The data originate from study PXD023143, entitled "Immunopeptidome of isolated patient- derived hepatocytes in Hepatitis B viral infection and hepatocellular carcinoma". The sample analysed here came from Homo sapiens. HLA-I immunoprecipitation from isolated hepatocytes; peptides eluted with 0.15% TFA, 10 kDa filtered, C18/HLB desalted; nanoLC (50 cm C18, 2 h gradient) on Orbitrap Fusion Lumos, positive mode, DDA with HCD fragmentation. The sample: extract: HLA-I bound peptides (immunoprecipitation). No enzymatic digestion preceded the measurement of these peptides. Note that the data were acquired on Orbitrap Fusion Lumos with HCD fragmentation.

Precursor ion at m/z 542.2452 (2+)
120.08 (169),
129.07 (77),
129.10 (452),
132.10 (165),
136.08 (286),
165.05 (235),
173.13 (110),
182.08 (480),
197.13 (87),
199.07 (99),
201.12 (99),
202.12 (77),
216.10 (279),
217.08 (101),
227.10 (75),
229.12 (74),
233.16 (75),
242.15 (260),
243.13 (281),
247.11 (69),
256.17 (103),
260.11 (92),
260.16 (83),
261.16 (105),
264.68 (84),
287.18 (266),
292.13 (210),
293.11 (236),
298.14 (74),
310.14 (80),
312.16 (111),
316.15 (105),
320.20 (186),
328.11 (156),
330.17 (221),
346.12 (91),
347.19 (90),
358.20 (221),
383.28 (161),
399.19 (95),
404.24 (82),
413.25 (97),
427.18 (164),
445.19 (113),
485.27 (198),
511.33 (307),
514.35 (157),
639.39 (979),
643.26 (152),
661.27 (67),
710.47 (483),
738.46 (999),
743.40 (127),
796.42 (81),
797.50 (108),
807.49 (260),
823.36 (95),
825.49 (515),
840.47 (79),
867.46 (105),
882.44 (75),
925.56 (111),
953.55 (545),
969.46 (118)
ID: ESEVESLQY (99%)
Mods: none
Elemental formula: C46H70N10O20
Explained intensity: 18%
Bond coverage: 6 of 8
Protein: Centrosomal protein of 120 kDa (CEP120, Q8N960)
Location: 401-409
Organism: Homo sapiens
Precursor neutral mass: 1082.476 Da
Order not shown by the fragments: E1-S2, E5-S6
Annotation:
y1	182.08
y2	310.14
b2	217.08
b3	346.12
b4	445.19
b6	661.27
y2-H2O	292.13
y2-NH3	293.11
b2-H2O	199.07
b3-H2O	328.11
b4-H2O	427.18
b6-H2O	643.26
immonium Y	136.08
Further peaks fit a co-eluting peptide: RLLQQVSQI [z=2] - y1 132.10, y2 260.16, y3 347.19, b3 383.28, b4 511.33, b5 639.39, b6 738.46, b7 825.49, b8 953.55